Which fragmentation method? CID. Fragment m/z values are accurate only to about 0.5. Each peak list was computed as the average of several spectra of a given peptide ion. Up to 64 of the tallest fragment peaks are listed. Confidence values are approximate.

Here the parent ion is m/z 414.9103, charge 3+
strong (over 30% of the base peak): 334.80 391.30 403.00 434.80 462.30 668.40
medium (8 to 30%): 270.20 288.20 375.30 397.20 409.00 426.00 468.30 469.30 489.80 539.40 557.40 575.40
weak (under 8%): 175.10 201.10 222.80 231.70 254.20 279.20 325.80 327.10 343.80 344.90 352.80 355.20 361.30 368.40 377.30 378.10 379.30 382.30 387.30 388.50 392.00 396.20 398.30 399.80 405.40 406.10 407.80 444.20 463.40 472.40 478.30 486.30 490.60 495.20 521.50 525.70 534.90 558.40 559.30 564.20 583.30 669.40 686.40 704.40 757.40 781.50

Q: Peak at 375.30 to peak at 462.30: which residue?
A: Between the peaks lies a gap of 87.00, matching serine (S), for which the residue mass is 87.03.

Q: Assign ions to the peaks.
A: 175.10 is y1 | 254.20 is b2 | 270.20 is b5++ or y2-H2O | 288.20 is y2 | 334.80 is b6++ | 352.80 is y6++ | 355.20 is b3 | 375.30 is y3 | 391.30 is b7++ | 409.00 is prec-H2O+++ | 426.00 is b8-H2O++ | 434.80 is b8++ | 462.30 is y4 | 463.40 is y4 isotope | 468.30 is b4 | 478.30 is b9++ | 539.40 is b5 | 557.40 is y5-H2O | 575.40 is y5 | 668.40 is b6 | 669.40 is b6 isotope | 704.40 is y6 | 781.50 is b7

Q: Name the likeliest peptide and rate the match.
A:
  RPTLAELSSIR, near certain, 99%

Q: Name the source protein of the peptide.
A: Uncharacterized protein C12B10.02c (SPAC12B10.02c, Q10436), residues 13 to 23.

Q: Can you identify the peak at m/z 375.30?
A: You are looking at y3 at m/z 375.30, which corresponds to the last 3 residues (SIR), charge 1+.

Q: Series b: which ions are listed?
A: b2, b3, b4, b5, b6, b7, b8 and b9.

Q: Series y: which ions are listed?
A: y1, y2, y3, y4, y5 and y6.